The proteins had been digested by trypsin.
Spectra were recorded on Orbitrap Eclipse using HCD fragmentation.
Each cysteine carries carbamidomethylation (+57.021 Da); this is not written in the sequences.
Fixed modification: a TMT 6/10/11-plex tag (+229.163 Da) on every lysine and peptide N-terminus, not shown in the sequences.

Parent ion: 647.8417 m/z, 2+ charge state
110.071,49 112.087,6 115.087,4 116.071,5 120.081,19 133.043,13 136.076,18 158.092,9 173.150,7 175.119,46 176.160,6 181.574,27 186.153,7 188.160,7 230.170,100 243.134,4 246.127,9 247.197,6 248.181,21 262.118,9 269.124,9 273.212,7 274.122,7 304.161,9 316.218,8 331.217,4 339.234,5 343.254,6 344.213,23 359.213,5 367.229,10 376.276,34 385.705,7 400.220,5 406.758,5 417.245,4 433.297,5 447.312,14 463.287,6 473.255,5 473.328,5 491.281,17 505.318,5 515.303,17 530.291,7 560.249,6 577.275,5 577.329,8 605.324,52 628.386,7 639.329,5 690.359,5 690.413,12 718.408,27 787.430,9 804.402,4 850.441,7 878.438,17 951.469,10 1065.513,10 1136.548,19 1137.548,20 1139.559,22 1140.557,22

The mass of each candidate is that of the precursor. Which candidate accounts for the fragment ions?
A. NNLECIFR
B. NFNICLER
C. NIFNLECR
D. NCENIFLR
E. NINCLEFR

Candidate B.

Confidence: confident, 99%
Annotated peaks: 230.170: whole tag; 605.324: b3; 175.119: y1; 718.408: b4; 344.213: b1; 120.081: F immonium; 491.281: b2; 878.438: b5; 133.043: C(cam) immonium; 690.413: a4; 951.469: y7; 158.092: y1-17; 304.161: y2; 577.329: a3; 316.218: a1; 850.441: a5; 112.087: R-17 immonium; 560.249: y4-17; 463.287: a2; 639.329: precursor-17(2+); 690.359: y5; 400.220: y3-17; 577.275: y4; 804.402: y6; 417.245: y3